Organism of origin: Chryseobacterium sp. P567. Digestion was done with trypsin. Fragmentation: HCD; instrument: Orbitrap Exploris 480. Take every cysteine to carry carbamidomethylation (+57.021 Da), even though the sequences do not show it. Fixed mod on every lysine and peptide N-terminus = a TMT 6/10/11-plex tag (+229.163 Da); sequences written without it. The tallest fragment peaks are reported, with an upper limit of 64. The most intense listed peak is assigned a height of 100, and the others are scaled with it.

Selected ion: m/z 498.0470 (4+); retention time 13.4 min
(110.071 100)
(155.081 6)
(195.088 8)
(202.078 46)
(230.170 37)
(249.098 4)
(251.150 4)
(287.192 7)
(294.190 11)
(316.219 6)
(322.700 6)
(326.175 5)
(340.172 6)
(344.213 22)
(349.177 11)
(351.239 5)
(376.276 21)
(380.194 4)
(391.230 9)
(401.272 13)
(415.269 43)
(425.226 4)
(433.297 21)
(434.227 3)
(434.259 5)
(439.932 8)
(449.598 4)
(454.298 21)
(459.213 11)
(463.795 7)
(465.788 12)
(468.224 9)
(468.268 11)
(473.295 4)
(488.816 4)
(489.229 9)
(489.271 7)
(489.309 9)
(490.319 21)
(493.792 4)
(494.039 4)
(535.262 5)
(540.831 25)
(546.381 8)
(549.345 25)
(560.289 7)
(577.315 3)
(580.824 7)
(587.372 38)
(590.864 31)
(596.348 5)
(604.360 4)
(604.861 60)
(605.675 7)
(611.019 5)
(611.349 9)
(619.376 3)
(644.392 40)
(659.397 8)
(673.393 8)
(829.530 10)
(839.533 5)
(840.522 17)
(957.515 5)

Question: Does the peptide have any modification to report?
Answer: No modifications to list.

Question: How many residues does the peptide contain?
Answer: The peptide is 12 residues long.

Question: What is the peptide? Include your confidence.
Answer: KNQPPGQHGPNK
Reliability: firm, 99%
Other possibilities: none in contention

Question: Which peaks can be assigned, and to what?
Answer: y1 +K 376.276 | y2 +N 490.319 | y3 +P 587.372 | y3^2 294.190 | y4 +G 644.392 | y4^2 322.700 | y5^2 +H 391.230 | y9^2 580.824 | b2^2 +KN 351.239 | b3 +Q 829.530 | b3^2 415.269 | b4^2 +P 463.795 | b6^2 +PG 540.831 | b7^2 +Q 604.861 | b8^2 +H 673.393 | b9^3 +G 468.268 | y2-NH3 473.295 | b7-NH3^2 596.348 | prec-NH3^4 493.792 | int PG 155.081 | int HG 195.088 | int QPPG 380.194 | imm(H) 110.071 | tag ion 230.170 | prec-NH3^4 iso1 494.039

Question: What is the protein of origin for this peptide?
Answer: Small ribosomal subunit protein uS4 (rpsD, A0A411DNE1, Chryseobacterium indologenes), residues 30 to 41 (other genes whose proteins hold it: 1).

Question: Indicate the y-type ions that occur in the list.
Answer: y1, y2, y3, y4, y5 and y9.

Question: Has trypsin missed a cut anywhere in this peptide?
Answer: Yes, 1: after K1.

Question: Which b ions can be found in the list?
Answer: b2, b3, b4, b6, b7, b8 and b9.